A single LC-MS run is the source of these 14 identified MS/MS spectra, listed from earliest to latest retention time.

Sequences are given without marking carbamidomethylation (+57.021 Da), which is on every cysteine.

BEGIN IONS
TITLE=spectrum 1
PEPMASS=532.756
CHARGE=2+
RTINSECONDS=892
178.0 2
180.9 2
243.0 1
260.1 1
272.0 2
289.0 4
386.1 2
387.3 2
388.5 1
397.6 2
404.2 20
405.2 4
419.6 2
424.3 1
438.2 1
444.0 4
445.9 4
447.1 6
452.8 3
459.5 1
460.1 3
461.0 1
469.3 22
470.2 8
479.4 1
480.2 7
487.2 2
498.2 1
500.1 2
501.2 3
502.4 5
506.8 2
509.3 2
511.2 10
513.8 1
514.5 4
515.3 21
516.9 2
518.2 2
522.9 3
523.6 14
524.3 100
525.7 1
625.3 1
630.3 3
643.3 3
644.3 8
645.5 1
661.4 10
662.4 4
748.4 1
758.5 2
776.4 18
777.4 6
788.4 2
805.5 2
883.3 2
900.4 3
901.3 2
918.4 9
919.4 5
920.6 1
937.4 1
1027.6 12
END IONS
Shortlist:
1. CQDKESGLK | almost certain
Intensity explained: 29%
Stretches of unproven order: D3-L8
Explained peaks: 272.0 b2-NH3, 289.0 b2, 386.1 b3-H2O, 404.2 b3 or y4, 452.8 y8^2, 515.3 y5-H2O or b4-NH3, 523.6 prec-H2O^2, 661.4 y6 or b5, 776.4 y7, 900.4 b8-H2O, 918.4 b8, 919.4 b8 iso1

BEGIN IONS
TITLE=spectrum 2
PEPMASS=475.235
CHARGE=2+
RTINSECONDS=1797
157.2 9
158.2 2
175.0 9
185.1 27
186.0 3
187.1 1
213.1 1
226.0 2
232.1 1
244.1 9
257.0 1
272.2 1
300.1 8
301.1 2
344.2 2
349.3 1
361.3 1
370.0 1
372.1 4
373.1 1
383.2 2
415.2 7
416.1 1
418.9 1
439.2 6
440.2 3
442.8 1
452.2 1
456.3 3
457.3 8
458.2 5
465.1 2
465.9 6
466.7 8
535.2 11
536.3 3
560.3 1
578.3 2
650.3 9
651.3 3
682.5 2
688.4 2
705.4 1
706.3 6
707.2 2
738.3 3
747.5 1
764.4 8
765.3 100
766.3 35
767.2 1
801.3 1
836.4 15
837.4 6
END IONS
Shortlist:
1. LAN[Deamidated]DYQPK | almost certain
Intensity explained: 74%
Stretches of unproven order: P7-K8
Explained peaks: 157.2 a2, 185.1 b2, 244.1 y2, 300.1 b3, 372.1 y3, 373.1 y3 iso1, 383.2 y6^2, 415.2 b4, 416.1 b4 iso1, 535.2 y4, 536.3 y4 iso1, 578.3 b5, 650.3 y5, 651.3 y5 iso1, 706.3 b6, 707.2 b6 iso1, 765.3 y6, 766.3 y6 iso1, 836.4 y7, 837.4 y7 iso1

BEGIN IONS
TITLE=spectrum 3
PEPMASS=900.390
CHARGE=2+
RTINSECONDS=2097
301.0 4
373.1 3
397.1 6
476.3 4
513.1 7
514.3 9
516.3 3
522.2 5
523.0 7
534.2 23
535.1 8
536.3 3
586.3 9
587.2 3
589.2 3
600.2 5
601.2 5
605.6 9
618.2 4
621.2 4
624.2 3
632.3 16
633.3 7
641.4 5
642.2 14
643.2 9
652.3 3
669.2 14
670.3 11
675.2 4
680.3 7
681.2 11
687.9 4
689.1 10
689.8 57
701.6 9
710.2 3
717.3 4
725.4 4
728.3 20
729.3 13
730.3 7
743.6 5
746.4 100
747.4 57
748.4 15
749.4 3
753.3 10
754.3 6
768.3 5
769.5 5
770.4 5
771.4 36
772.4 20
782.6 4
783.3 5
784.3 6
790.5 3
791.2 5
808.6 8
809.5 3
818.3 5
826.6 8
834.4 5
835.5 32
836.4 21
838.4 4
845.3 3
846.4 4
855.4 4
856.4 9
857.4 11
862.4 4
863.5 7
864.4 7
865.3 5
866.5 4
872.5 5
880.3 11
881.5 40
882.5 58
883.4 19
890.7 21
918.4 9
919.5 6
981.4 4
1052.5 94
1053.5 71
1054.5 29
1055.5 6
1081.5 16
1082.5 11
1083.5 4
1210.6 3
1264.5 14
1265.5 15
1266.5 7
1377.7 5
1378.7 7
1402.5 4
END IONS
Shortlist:
1. SMSDPAKYGDPDHYSK as its M+2 isotope | highly likely
Intensity explained: 42%
Stretches of unproven order: S3-D4, P5-A6, G9-D10, P11-D12, Y14-K16
Explained peaks: 397.1 y3, 516.3 y4-H2O, 534.2 y4, 535.1 y4 iso1, 589.2 b6, 605.6 y10^2, 632.3 y5-NH3, 633.3 y5-NH3 iso1, 717.3 b7, 728.3 y6-H2O, 746.4 y6, 747.4 y6 iso1, 790.5 y14^2, 856.4 y15^2, 862.4 b8-H2O, 863.5 b8-NH3, 880.3 b8, 890.7 prec-H2O^2, 918.4 y8, 1052.5 b10, 1053.5 b10 iso1, 1081.5 y9, 1082.5 y9 iso1, 1264.5 b12, 1377.7 y12

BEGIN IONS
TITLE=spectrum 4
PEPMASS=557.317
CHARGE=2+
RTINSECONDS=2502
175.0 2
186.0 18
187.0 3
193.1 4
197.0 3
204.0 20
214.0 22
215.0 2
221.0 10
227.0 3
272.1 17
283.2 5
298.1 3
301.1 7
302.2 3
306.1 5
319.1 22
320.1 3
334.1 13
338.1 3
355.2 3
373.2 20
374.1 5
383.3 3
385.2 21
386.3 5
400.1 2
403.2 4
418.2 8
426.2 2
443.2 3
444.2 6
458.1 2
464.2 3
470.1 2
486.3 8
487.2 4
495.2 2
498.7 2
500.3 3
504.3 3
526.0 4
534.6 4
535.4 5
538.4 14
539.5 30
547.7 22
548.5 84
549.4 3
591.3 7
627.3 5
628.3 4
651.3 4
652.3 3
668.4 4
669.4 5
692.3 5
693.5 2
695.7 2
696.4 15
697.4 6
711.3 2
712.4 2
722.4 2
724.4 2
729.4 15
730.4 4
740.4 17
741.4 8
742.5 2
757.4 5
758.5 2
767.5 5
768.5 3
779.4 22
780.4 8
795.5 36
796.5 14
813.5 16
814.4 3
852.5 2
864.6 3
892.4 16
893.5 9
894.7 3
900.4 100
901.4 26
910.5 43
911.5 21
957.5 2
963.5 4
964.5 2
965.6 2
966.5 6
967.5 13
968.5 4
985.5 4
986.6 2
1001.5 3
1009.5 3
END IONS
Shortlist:
1. RIDTPIVN[Deamidated]GK | almost certain
Intensity explained: 40%
Stretches of unproven order: I2-D3, P5-I6
Explained peaks: 186.0 y2-H2O, 204.0 y2, 319.1 y3, 385.2 b3, 386.3 b3 iso1, 418.2 y4, 486.3 b4, 548.5 prec-H2O^2, 696.4 b6, 697.4 b6 iso1, 729.4 y7, 730.4 y7 iso1, 795.5 b7, 796.5 b7 iso1, 892.4 b8-H2O, 910.5 b8, 911.5 b8 iso1, 957.5 y9, 967.5 b9, 968.5 b9 iso1

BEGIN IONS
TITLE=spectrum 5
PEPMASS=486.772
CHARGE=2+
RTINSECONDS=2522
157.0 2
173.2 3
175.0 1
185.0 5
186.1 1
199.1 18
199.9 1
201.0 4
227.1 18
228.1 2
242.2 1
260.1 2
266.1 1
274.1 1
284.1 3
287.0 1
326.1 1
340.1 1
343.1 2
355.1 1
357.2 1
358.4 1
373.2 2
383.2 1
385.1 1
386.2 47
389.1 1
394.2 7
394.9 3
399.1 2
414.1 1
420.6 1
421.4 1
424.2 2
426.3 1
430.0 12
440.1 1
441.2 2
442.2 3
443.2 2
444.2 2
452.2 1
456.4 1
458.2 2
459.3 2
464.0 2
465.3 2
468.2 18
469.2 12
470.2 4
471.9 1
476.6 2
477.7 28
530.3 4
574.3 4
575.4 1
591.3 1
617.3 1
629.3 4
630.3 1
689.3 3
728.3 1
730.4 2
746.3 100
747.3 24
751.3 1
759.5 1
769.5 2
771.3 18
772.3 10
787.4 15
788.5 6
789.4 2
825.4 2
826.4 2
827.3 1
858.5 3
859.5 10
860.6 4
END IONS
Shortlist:
1. ILGN[Deamidated]GQIEK | almost certain
Intensity explained: 50%
Stretches of unproven order: G5-E8
Explained peaks: 199.1 a2, 227.1 b2, 284.1 b3, 399.1 b4, 430.0 y8^2, 477.7 prec-H2O^2, 574.3 y5, 575.4 y5 iso1, 689.3 y6, 746.3 y7, 747.3 y7 iso1, 826.4 b8, 827.3 b8 iso1, 859.5 y8, 860.6 y8 iso1

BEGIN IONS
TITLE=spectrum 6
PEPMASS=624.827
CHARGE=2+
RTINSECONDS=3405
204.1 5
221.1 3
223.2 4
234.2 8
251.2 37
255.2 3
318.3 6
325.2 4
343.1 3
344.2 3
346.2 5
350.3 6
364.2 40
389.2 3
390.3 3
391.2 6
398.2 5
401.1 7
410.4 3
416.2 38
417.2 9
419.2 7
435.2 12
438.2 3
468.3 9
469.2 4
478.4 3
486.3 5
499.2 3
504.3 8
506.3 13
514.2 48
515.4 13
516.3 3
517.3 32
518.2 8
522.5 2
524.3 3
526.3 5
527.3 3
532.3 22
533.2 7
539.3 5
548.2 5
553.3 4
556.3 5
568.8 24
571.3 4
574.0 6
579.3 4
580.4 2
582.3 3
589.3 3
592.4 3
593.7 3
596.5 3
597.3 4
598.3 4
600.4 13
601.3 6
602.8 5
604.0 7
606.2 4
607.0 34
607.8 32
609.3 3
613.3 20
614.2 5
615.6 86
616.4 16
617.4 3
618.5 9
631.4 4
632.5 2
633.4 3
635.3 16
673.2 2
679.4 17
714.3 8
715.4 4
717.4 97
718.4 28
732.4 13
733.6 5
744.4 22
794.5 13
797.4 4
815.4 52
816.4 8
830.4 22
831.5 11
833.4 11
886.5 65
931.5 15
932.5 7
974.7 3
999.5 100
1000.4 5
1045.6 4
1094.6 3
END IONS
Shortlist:
1. GPYTIVTTPN[Deamidated]GK | almost certain
Intensity explained: 50%
Stretches of unproven order: G1-P2, P9-N10, G11-K12
Explained peaks: 204.1 y2, 391.2 a4, 398.2 y4-H2O, 401.1 b4-H2O, 416.2 y4, 417.2 y4 iso1, 419.2 b4, 504.3 a5, 514.2 b5-H2O, 515.4 b5-H2O iso1, 517.3 y5, 518.2 y5 iso1, 532.3 b5, 533.2 b5 iso1, 600.4 y6-H2O, 613.3 b6-H2O, 614.2 b6-H2O iso1, 615.6 prec-H2O^2, 618.5 y6, 631.4 b6, 714.3 b7-H2O, 715.4 b7-H2O iso1, 717.4 y7, 718.4 y7 iso1, 732.4 b7, 733.6 b7 iso1, 815.4 b8-H2O, 816.4 b8-H2O iso1, 830.4 y8, 831.5 y8 iso1, 833.4 b8, 931.5 y9, 932.5 y9 iso1, 1045.6 b10, 1094.6 y10

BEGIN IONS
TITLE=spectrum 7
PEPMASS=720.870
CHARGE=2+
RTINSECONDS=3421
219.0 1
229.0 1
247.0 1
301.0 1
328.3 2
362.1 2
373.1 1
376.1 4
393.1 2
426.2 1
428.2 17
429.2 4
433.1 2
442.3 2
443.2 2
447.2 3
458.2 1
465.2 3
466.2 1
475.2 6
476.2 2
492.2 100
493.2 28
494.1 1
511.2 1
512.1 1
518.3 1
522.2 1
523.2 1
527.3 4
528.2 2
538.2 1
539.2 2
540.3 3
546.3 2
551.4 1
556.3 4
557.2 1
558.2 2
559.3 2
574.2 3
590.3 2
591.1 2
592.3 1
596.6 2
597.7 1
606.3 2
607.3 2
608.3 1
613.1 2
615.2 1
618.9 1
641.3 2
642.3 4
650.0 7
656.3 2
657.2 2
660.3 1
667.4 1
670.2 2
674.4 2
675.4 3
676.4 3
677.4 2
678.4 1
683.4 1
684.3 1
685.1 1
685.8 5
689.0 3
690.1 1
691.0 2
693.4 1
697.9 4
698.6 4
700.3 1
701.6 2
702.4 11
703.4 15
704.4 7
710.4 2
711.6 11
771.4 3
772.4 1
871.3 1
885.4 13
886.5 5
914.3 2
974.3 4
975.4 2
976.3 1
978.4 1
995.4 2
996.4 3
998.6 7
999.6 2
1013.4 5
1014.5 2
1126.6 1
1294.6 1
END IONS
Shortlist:
1. AAN[Deamidated]GQINEDVPLAK | almost certain
Intensity explained: 22%
Stretches of unproven order: N3-Q5, E8-D9, P11-K14
Explained peaks: 428.2 y4, 429.2 y4 iso1, 443.2 b5, 527.3 y5, 556.3 b6, 557.2 b6 iso1, 650.0 y12^2, 711.6 prec-H2O^2, 771.4 y7, 772.4 y7 iso1, 885.4 y8, 995.4 b10-H2O, 996.4 b10-NH3, 998.6 y9, 999.6 y9 iso1, 1013.4 b10, 1014.5 b10 iso1

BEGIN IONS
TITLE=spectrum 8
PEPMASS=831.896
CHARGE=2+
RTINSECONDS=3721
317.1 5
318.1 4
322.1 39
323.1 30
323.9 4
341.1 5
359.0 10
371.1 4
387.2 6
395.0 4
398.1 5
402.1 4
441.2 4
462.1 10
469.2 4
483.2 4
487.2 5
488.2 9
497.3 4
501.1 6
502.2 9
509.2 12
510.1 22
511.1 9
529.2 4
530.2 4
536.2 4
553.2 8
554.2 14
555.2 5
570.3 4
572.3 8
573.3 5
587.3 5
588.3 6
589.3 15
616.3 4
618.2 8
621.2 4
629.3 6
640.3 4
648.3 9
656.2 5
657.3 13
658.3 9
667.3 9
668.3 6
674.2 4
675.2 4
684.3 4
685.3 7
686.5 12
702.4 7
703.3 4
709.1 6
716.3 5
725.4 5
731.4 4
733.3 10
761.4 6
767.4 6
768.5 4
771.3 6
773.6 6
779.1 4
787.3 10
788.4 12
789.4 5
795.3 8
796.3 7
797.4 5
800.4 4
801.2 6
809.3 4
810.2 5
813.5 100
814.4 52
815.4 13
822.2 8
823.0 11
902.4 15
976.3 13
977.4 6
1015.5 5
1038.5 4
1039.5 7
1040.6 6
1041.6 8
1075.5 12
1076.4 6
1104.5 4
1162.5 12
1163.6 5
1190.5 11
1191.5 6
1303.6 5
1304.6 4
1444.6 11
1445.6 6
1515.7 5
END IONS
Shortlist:
1. NMIIDVGADDREDAK as its M+1 isotope | almost certain
Intensity explained: 19%
Stretches of unproven order: N1-I3, G7-D9, E12-D13
Explained peaks: 341.1 b3-H2O, 359.0 b3, 462.1 y4, 570.3 b5-NH3, 587.3 b5, 618.2 y5, 686.5 b6, 716.3 y6-NH3, 725.4 b7-H2O, 733.3 y6, 822.2 prec-H2O^2, 976.3 y9, 977.4 y9 iso1, 1075.5 y10, 1076.4 y10 iso1, 1190.5 y11, 1191.5 y11 iso1, 1303.6 y12, 1304.6 y12 iso1, 1444.6 b13, 1445.6 b13 iso1, 1515.7 b14

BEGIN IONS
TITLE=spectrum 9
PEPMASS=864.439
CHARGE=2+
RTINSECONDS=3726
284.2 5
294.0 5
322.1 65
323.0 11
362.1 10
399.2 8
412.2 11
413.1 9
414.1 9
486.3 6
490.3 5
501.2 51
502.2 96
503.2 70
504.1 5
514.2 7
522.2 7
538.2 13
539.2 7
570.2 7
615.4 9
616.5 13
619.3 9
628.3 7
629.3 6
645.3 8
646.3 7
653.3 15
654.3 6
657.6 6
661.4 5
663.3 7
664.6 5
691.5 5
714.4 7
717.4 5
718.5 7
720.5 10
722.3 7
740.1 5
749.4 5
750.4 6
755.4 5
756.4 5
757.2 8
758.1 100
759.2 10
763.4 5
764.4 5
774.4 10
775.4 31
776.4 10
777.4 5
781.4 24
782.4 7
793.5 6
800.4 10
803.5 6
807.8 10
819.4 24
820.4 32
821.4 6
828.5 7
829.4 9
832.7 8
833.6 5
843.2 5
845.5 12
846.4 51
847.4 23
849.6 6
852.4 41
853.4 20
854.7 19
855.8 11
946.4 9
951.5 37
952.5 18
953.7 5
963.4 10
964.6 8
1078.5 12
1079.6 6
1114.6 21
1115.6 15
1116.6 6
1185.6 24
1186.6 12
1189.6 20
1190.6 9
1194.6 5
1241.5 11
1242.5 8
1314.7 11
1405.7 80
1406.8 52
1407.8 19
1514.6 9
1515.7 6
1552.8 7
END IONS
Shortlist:
1. IVAEEAYVAKDTDFR as its M+1 isotope | almost certain
Intensity explained: 42%
Stretches of unproven order: I1-V2, T12-D13
Explained peaks: 284.2 b3, 322.1 y2, 538.2 y4, 653.3 y5, 654.3 y5 iso1, 722.3 y12^2, 758.1 y13^2, 763.4 y6-H2O, 764.4 y6-NH3, 781.4 y6, 782.4 y6 iso1, 852.4 y7, 853.4 y7 iso1, 946.4 b9, 951.5 y8, 952.5 y8 iso1, 1114.6 y9, 1115.6 y9 iso1, 1185.6 y10, 1186.6 y10 iso1, 1189.6 b11, 1190.6 b11 iso1, 1314.7 y11, 1405.7 b13, 1406.8 b13 iso1, 1514.6 y13, 1515.7 y13 iso1, 1552.8 b14

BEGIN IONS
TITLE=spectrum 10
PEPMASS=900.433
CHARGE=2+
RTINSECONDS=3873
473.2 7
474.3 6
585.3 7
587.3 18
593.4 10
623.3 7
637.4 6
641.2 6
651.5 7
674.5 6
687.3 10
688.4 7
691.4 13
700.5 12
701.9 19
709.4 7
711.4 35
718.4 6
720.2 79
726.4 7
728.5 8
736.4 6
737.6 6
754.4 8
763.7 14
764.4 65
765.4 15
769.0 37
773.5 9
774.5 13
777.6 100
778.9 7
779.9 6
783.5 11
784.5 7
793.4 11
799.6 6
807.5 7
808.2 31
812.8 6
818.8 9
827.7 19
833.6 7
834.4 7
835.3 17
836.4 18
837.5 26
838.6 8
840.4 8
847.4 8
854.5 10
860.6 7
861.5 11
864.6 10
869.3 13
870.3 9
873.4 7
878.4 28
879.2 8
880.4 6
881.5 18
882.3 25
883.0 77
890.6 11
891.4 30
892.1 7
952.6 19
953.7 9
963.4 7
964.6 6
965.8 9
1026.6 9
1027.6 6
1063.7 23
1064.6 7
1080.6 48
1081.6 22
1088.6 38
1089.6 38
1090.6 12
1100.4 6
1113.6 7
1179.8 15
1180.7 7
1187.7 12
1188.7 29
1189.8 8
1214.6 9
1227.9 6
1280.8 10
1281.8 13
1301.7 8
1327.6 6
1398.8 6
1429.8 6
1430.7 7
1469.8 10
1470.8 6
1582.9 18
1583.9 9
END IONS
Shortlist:
1. MDN[Deamidated]GTTVQDHINAAIAK | highly likely
Intensity explained: 31%
Stretches of unproven order: M1-D2, G4-T5, A16-K17
Explained peaks: 473.2 y5, 587.3 y6, 700.5 y7, 720.2 y14^2, 777.6 y15^2, 837.5 y8, 838.6 y8 iso1, 891.4 prec-H2O^2, 952.6 y9, 953.7 y9 iso1, 963.4 b9, 1080.6 y10, 1081.6 y10 iso1, 1100.4 b10, 1179.8 y11, 1180.7 y11 iso1, 1280.8 y12, 1327.6 b12, 1469.8 b14, 1470.8 b14 iso1, 1582.9 b15, 1583.9 b15 iso1

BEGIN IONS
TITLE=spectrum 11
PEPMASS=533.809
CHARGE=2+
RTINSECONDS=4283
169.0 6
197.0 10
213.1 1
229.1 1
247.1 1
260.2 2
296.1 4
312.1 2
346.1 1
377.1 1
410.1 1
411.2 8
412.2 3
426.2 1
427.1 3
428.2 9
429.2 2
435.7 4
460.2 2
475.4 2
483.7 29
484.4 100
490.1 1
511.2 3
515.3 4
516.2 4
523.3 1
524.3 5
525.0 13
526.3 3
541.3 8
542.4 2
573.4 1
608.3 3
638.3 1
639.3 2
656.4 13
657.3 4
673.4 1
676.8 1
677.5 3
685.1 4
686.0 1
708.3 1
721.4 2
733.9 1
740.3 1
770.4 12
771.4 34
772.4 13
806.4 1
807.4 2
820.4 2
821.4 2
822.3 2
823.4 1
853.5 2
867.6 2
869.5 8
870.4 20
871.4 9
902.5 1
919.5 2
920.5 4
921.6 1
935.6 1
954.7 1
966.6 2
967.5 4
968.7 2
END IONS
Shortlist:
1. VPVN[Deamidated]DLPALK | almost certain
Intensity explained: 70%
Stretches of unproven order: P7-A8
Explained peaks: 169.0 a2, 197.0 b2, 296.1 b3, 411.2 b4, 412.2 b4 iso1, 428.2 y4, 429.2 y4 iso1, 435.7 y8^2, 484.4 y9^2, 524.3 y5-NH3, 525.0 prec-H2O^2, 541.3 y5, 542.4 y5 iso1, 639.3 b6, 656.4 y6, 657.3 y6 iso1, 771.4 y7, 772.4 y7 iso1, 807.4 b8, 853.5 y8-NH3, 870.4 y8, 871.4 y8 iso1, 920.5 b9, 921.6 b9 iso1, 967.5 y9, 968.7 y9 iso1

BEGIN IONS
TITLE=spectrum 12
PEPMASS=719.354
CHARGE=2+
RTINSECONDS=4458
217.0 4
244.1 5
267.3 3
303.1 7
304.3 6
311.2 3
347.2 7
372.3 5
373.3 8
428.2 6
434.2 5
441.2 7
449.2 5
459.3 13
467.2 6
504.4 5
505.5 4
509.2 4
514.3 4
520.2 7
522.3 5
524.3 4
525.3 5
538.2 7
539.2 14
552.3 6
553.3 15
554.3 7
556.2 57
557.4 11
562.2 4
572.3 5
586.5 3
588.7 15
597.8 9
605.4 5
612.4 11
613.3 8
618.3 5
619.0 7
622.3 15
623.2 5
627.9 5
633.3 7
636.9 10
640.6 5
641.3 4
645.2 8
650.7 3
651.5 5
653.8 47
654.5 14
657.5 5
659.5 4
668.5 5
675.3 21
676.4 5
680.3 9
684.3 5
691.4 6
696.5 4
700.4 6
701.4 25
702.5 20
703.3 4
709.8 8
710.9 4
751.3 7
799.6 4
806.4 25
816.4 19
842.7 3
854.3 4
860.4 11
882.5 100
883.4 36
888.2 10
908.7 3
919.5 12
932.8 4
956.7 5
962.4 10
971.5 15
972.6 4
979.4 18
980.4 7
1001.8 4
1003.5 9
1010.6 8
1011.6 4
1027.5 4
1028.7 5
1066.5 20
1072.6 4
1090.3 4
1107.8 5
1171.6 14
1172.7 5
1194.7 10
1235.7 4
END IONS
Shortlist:
1. LANEQPYYQQAL | almost certain
Intensity explained: 34%
Stretches of unproven order: L1-E4, P6-Y7, Q9-L12
Explained peaks: 428.2 b4, 441.2 y4-H2O, 459.3 y4, 538.2 b5-H2O, 539.2 b5-NH3, 556.2 b5, 557.4 b5 iso1, 622.3 y5, 623.2 y5 iso1, 816.4 b7, 882.5 y7, 883.4 y7 iso1, 962.4 b8-NH3, 979.4 b8, 980.4 b8 iso1

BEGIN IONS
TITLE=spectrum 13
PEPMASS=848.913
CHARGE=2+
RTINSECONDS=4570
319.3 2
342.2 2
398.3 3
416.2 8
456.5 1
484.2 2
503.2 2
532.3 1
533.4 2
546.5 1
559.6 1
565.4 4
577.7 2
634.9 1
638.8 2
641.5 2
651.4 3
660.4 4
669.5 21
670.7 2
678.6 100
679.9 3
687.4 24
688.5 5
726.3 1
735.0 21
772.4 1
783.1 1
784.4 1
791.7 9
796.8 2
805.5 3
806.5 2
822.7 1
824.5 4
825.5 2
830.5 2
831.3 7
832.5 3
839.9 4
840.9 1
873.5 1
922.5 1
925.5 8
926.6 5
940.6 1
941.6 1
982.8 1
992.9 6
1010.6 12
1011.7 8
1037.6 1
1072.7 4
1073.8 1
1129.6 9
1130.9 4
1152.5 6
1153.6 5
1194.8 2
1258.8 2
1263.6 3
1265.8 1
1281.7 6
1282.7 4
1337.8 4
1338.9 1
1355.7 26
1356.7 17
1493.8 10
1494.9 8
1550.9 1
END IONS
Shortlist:
1. DLLPEGFTHPSSPN[Deamidated]GK | almost certain
Intensity explained: 78%
Stretches of unproven order: P4-E5, P10-S11, P13-N14, G15-K16
Explained peaks: 398.3 y4-H2O, 416.2 y4, 565.4 y11^2, 669.5 y13-H2O^2, 678.6 y13^2, 687.4 y7, 688.5 y7 iso1, 735.0 y14^2, 791.7 y15^2, 824.5 y8, 825.5 y8 iso1, 873.5 b8, 925.5 y9, 926.6 y9 iso1, 1010.6 b9, 1011.7 b9 iso1, 1072.7 y10, 1073.8 y10 iso1, 1129.6 y11, 1194.8 b11, 1263.6 b12-H2O, 1281.7 b12, 1282.7 b12 iso1, 1337.8 y13-H2O, 1338.9 y13-H2O iso1, 1355.7 y13, 1356.7 y13 iso1, 1493.8 b14, 1494.9 b14 iso1

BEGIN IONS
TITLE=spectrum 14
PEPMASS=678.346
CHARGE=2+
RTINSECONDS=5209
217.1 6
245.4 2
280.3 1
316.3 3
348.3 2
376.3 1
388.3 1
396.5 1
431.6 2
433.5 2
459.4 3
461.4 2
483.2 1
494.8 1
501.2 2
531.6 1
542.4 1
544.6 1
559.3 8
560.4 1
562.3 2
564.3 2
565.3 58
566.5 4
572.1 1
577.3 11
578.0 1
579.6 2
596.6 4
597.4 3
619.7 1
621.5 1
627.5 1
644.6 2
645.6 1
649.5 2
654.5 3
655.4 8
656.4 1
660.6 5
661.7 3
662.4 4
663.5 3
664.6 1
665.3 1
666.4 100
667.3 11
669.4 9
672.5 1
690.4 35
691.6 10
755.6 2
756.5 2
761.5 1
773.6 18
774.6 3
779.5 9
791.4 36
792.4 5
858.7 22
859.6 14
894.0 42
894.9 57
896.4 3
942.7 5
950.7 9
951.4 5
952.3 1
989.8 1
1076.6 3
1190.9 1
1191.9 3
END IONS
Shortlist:
1. ALTQYLTPTSNF | almost certain
Intensity explained: 56%
Stretches of unproven order: A1-Y5, P8-S10, N11-F12
Explained peaks: 559.3 b5-H2O, 560.4 b5-H2O iso1, 565.3 y5, 566.5 y5 iso1, 577.3 b5, 662.4 a6, 666.4 y6, 667.3 y6 iso1, 669.4 prec-H2O^2, 690.4 b6, 691.6 b6 iso1, 773.6 b7-H2O, 774.6 b7-H2O iso1, 779.5 y7, 791.4 b7, 792.4 b7 iso1, 1076.6 b10

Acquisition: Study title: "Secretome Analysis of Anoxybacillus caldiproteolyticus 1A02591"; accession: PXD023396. Sample from Thermaerobacillus caldiproteolyticus. Culture supernatant after 12 h at 55°C in casein medium; proteins precipitated with TCA/acetone, denatured in guanidine-HCl, reduced, alkylated, trypsin digested, ZipTip C18 desalted; LC-MS/MS on LTQ Orbitrap Elite. Digestion of the proteins employed trypsin. Spectra from LTQ Orbitrap Elite, fragmentation method CID. MS2 resolution: low (0.5 m/z tolerance).